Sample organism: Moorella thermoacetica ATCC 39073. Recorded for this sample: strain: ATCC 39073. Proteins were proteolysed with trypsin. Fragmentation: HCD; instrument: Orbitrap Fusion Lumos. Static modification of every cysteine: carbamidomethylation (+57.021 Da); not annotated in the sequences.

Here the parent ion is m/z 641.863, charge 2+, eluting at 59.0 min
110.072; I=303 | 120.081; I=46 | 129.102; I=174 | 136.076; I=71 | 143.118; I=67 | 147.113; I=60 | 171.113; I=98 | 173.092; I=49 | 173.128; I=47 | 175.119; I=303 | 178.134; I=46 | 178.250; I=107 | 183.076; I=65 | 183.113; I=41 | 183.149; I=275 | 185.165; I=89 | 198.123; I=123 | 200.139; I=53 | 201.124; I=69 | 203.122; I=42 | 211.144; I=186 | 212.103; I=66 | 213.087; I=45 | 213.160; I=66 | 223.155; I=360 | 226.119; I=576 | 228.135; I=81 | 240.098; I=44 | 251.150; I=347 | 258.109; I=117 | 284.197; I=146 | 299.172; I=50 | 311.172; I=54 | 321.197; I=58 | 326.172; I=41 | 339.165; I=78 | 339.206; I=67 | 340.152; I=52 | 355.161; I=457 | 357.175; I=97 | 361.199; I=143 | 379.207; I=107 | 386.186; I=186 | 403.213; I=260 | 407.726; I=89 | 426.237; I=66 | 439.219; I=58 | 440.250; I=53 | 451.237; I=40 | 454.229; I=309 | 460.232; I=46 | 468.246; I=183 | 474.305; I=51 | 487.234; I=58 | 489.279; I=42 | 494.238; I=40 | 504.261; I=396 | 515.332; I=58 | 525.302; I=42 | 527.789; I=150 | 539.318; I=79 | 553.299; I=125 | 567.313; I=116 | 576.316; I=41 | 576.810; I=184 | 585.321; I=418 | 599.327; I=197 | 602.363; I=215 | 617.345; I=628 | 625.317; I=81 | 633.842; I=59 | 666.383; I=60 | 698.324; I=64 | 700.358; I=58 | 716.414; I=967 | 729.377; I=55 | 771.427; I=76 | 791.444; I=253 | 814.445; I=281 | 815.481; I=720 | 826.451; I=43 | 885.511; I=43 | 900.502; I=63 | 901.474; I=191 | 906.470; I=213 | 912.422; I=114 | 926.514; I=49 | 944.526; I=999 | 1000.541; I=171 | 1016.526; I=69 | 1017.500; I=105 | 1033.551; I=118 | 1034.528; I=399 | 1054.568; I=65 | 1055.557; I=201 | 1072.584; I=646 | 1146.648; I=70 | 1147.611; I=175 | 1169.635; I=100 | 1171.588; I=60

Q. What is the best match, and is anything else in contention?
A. LPQEVVITPMR
Reliability: firm, 99%

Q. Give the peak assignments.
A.
175.12,y1
183.15,a2
185.17,internal VI-CO
198.12,internal PQ-CO
211.14,b2
213.16,internal VI
226.12,internal PQ
240.10,internal QE-H2O
258.11,internal QE
321.20,b3-H2O
339.17,internal QEV-H2O
339.21,b3
355.16,internal PQE
357.18,internal QEV
386.19,y3-NH3
403.21,y3
440.25,a4
454.23,internal PQEV
468.25,b4
487.23,y4-NH3
504.26,y4
527.79,y9-H2O++
539.32,a5
553.30,internal PQEVV
567.31,b5
576.32,y10-H2O++
576.81,y10-NH3++
585.32,y10++
617.35,y5
666.38,b6
716.41,y6
815.48,y7
926.51,y8-H2O
944.53,y8
1054.57,y9-H2O
1055.56,y9-NH3
1072.58,y9
1169.64,y10
Likely interfering peptide: AVIVSPDLGGVTR (2+), giving b2 171.11, b3 284.20, y5 489.28, y6 602.36, y8 814.45, y9 901.47, y10 1000.54